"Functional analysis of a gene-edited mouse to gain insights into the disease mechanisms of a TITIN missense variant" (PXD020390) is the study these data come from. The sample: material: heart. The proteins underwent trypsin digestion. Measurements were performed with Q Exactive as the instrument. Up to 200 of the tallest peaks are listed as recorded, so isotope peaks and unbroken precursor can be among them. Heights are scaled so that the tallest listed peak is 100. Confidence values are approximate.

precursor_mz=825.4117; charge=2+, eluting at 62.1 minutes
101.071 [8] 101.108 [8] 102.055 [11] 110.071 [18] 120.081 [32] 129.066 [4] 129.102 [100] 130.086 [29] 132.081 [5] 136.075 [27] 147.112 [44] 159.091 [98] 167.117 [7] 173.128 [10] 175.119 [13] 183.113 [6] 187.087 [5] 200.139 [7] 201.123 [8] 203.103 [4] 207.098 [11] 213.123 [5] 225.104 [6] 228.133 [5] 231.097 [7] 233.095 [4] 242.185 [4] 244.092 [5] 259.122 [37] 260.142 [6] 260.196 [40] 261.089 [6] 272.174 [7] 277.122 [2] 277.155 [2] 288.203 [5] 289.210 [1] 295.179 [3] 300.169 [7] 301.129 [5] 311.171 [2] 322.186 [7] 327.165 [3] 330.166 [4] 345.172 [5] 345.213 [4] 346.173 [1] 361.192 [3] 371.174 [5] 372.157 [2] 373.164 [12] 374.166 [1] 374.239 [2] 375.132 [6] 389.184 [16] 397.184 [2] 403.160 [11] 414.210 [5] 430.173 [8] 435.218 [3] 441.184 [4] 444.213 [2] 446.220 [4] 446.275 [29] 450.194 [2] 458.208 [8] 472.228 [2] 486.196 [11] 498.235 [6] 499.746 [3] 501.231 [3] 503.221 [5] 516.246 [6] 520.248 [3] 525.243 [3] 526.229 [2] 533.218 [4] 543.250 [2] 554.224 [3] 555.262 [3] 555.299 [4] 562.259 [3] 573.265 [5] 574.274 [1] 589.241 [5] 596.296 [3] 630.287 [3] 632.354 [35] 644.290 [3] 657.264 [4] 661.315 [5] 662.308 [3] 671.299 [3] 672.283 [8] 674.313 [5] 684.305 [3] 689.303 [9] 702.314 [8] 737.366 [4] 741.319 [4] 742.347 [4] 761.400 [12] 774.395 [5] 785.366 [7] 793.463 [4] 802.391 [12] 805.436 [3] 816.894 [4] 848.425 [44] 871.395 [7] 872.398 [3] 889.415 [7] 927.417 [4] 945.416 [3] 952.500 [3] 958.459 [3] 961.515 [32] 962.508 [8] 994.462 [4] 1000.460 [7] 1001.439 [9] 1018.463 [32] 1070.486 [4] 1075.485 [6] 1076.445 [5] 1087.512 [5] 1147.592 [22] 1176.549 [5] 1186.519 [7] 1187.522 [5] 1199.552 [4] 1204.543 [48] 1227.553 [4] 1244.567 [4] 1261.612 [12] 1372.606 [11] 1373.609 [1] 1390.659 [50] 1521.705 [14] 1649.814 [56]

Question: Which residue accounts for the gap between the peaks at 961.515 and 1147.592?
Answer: Here the gap is 186.077, a match for tryptophan (W) with its residue mass of 186.079.

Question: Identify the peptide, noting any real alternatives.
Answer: KMENWLSEWWLK
Estimated confidence: very strong, 99%

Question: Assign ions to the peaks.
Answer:
| m/z | ion |
|---|---|
| 147.112 | y1 |
| 260.196 | y2 |
| 446.275 | y3 |
| 632.354 | y4 |
| 761.400 | y5 |
| 848.425 | y6 |
| 961.515 | y7 |
| 1147.592 | y8 |
| 1390.659 | y10 |
| 1521.705 | y11 |
| 260.142 | b2 |
| 389.184 | b3 |
| 503.221 | b4 |
| 689.303 | b5 |
| 802.391 | b6 |
| 889.415 | b7 |
| 1018.463 | b8 |
| 1204.543 | b9 |
| 129.102 | y1-H2O |
| 130.086 | y1-NH3 |
| 242.185 | y2-H2O |
| 371.174 | b3-H2O |
| 372.157 | b3-NH3 |
| 486.196 | b4-NH3 |
| 671.299 | b5-H2O |
| 672.283 | b5-NH3 |
| 785.366 | b6-NH3 |
| 1000.460 | b8-H2O |
| 1001.439 | b8-NH3 |
| 1186.519 | b9-H2O |
| 1372.606 | b10-H2O |
| 101.108 | a1 |
| 361.192 | a3 |
| 661.315 | a5 |
| 774.395 | a6 |
| 1176.549 | a9 |
| 816.894 | prec-NH3 2+ |
| 1649.814 | prec |
| 173.128 | internal LS-CO |
| 183.113 | internal LS-H2O |
| 201.123 | internal LS |
| 233.095 | internal ME-CO |
| 244.092 | internal EN |
| 261.089 | internal ME |
| 272.174 | internal WL-CO |
| 300.169 | internal WL |
| 301.129 | internal NW |
| 330.166 | internal LSE |
| 345.172 | internal WW-CO |
| 373.164 | internal WW |
| 375.132 | internal MEN |
| 403.160 | internal SEW |
| 414.210 | internal NWL |
| 430.173 | internal ENW |
| 516.246 | internal WLSE |
| 589.241 | internal SEWW |
| 102.055 | E immonium |
| 159.091 | W immonium |
| 346.173 | internal WW-CO M+1 |
| 374.166 | internal WW M+1 |
| 1187.522 | b9-H2O M+1 |
| 1373.609 | b10-H2O M+1 |

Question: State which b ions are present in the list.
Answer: b2, b3, b4, b5, b6, b7, b8 and b9.

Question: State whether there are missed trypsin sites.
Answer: Cleavage was missed after K1, for a total of 1.